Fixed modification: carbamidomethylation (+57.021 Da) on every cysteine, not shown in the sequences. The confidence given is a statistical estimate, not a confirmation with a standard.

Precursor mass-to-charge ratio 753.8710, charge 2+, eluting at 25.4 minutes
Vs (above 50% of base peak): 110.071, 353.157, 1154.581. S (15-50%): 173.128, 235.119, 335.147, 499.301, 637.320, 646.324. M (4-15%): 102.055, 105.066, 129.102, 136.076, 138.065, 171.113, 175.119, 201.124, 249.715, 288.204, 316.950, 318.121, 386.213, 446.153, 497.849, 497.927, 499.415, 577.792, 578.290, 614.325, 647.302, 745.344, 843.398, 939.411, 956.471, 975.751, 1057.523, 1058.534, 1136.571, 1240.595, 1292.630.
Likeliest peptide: SQHPTLNDDLPNR
Certainty: 99%
Next best: n/a
Bonds covered: 9 of 12; Source protein: Flavin-containing monooxygenase 5 (FMO5, P49326); Residues: 280-292; Precursor neutral mass: 1505.727 Da
Fragment matches: y10 (1154.581) | Imm-H (110.071) | b3 (353.157) | y4 (499.301) | b3-H2O (335.147) | int. HP (235.119) | y11 2+ (646.324) | y11-H2O 2+ (637.320) | y10 2+ M+1 (578.290) | y5 (614.325) | y9 M+1 (1058.534) | y10 2+ (577.792) | prec-NH3 2+ (745.344) | y9 (1057.523) | y1 (175.119) | y8 (956.471) | y10-H2O (1136.571) | y7 (843.398) | y3 (386.213)

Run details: The sample comes from Homo sapiens. Fragmentation | HCD.